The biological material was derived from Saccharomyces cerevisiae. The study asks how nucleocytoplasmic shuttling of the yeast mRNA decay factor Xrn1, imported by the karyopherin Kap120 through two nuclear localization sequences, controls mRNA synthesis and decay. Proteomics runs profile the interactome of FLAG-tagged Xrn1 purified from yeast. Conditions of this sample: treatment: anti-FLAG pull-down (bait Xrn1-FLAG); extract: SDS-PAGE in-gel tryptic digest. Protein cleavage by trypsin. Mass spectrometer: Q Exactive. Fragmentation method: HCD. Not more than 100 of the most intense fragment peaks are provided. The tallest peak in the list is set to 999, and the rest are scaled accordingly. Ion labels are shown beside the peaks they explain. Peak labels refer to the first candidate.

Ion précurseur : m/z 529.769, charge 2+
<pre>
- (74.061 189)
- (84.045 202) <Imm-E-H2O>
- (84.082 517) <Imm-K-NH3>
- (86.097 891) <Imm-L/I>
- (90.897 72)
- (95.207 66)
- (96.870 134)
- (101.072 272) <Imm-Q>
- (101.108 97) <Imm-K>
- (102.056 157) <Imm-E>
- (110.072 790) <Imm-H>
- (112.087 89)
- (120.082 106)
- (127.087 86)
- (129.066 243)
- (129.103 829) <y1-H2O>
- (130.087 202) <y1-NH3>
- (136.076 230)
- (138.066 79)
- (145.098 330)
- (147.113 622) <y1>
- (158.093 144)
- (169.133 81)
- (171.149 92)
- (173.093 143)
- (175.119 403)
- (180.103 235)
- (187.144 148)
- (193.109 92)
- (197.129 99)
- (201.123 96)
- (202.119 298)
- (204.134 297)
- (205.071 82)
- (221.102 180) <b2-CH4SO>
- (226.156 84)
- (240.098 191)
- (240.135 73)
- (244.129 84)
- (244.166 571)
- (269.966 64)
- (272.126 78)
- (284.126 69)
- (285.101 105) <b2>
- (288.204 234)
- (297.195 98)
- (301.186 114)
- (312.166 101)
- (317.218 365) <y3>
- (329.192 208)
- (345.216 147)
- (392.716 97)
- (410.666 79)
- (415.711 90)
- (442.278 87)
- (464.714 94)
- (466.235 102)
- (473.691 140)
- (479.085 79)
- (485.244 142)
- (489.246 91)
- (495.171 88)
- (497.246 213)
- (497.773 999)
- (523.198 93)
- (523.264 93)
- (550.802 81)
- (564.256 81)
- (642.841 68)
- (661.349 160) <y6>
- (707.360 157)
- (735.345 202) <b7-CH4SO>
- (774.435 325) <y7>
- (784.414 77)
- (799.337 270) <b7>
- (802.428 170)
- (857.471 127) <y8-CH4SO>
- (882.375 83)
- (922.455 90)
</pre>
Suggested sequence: HM[Oxidation]ISQEGIK (almost certain)
Modifications: oxidation on M2
Intensity explained: 41%
Source protein: SWI/SNF chromatin-remodeling complex subunit SWI1 (SWI1, P09547)
Species: Saccharomyces cerevisiae
Measured neutral mass: 1057.523 Da
Residues the ladder does not order: H1-M2, S4-E6